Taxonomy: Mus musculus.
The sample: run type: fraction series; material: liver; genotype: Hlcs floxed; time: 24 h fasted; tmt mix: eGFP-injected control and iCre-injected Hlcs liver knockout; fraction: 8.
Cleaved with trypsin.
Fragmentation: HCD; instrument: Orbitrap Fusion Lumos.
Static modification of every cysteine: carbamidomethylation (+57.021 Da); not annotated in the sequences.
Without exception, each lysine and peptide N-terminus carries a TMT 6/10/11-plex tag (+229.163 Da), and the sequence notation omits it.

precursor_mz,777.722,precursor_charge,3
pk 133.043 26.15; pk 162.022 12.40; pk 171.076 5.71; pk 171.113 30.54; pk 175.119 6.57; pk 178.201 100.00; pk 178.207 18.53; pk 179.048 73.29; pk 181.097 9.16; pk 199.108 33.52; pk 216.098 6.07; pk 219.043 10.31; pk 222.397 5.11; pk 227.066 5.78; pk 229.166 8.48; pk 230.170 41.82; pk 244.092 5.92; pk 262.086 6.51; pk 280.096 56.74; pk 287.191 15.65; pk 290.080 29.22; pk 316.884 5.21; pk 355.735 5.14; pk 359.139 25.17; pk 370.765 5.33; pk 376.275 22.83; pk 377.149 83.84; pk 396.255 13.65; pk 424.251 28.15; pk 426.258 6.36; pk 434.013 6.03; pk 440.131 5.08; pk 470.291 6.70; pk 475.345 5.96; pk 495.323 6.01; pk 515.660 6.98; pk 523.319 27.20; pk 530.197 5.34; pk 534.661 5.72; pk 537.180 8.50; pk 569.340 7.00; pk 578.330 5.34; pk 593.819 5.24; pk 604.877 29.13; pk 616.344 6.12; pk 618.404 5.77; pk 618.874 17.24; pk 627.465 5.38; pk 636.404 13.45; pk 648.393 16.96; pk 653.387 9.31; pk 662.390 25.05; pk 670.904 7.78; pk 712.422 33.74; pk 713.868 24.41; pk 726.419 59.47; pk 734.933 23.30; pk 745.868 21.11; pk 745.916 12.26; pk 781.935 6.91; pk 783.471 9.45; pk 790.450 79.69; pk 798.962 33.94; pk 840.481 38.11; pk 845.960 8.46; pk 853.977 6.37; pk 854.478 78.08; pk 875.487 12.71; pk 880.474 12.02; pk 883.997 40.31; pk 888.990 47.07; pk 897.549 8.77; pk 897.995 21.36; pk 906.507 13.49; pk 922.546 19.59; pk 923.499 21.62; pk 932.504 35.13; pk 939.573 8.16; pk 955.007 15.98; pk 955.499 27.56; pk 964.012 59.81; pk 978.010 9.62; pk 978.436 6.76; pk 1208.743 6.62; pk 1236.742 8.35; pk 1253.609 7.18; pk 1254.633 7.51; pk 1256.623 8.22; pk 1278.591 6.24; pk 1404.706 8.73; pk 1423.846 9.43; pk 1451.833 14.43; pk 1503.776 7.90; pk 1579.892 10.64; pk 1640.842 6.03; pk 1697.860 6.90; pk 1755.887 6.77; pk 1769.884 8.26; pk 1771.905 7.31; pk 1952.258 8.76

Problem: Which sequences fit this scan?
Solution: GHVLFRPTVSQQQSCPTC
Conf.: almost certain

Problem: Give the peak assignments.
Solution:
133.043: imm. C(cam)
171.113: internal PT-CO
179.048: y1
181.097: internal PT-H2O
199.108: internal PT
216.098: internal SQ
230.170: whole tag
262.086: y2-H2O
280.096: y2
287.191: b1
359.139: y3-H2O
377.149: y3
396.255: a2
424.251: b2
470.291: b6++
495.323: a3
523.319: b3
537.180: y4
569.340: b8++
618.874: b9++
636.404: b4
653.387: b10-H2O++
662.390: b10++
726.419: b11++
781.935: b12-NH3++
783.471: b5
790.450: b12++
845.960: b13-NH3++
854.478: b13++
888.990: b14-H2O++
897.995: b14++
922.546: b6-NH3
939.573: b6
978.010: b15++
1208.743: a9
1236.742: b9
1423.846: a11
1451.833: b11
1579.892: b12

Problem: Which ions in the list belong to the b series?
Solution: b1, b2, b3, b4, b5, b6, b8, b9, b10, b11, b12, b13, b14 and b15.

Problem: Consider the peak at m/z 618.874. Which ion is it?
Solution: m/z 618.874 is identified as b9++, representing the first 9 residues (GHVLFRPTV), charge 2+.

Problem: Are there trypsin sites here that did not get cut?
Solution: Missed sites: 0.